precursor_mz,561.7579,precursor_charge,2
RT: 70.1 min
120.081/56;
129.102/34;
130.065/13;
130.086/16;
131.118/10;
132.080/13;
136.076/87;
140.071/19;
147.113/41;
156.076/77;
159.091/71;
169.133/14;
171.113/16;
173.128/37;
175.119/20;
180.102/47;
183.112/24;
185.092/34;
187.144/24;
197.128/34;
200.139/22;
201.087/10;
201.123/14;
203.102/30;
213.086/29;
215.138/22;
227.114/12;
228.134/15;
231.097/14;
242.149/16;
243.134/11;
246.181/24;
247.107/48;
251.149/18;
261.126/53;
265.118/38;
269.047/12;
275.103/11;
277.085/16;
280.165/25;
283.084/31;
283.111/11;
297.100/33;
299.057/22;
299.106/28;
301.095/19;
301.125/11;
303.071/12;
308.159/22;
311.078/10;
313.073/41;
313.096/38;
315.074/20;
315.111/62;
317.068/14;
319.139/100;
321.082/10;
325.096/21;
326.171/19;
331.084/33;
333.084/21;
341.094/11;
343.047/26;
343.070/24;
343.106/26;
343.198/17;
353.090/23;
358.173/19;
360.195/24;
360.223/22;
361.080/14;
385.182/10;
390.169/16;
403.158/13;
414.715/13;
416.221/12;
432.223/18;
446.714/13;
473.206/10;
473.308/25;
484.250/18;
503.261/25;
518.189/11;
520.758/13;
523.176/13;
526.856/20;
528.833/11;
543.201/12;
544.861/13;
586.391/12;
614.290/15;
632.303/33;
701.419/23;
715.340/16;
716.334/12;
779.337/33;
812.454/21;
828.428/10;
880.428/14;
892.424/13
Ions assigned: 319.139 [y2]; 432.223 [y3]; 503.261 [y4]; 632.303 [y5]; 779.337 [y6]; 390.169 [y6++]; 892.424 [y7]; 446.714 [y7++]; 231.097 [b2]; 614.290 [y5-H2O]; 715.340 [y6-CH4SO]; 358.173 [y6-CH4SO++]; 828.428 [y7-CH4SO]; 414.715 [y7-CH4SO++]; 213.086 [b2-H2O]; 326.171 [b3-H2O]; 473.206 [b4-H2O]; 203.102 [a2]; 136.076 [Imm-Y]
Rank 1: ETLM(+15.99)EALHY
How sure: very high
Elemental formula: C49H75N11O17S | Theoretical neutral mass: 1121.5063 Da | Precursor error: -4.5 ppm | Matched intensity: 22% | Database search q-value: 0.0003 | Protein match: Exportin-1 (XPO1, O14980) | Measured neutral mass: 1121.501 Da | Specificity: one end was not made by the enzyme | Residues the ladder does not order: E1-T2, H8-Y9

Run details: Organism(s): Homo sapiens. Kinome profiling of an immortalized human Schwann cell line (02.3 2lambda) comparing a control line with three NF2 knockout clones generated by CRISPR-Cas9, to find kinases altered by NF2 loss in schwannoma models. Kinases were enriched by multiplexed inhibitor beads and measured by LC-MS/MS. Sample details: strain: hTERT ipn02.3 2lambda Schwann cell line; material: cultured Schwann cells; genotype: NF2 knockout; clone: NF2 knockout clone 3; medium: DMEM with 10% fetal bovine serum; extract: multiplexed kinase inhibitor bead (MIB) enrichment. The peptides result from digestion with trypsin. MS/MS on Q Exactive HF, fragmentation by HCD.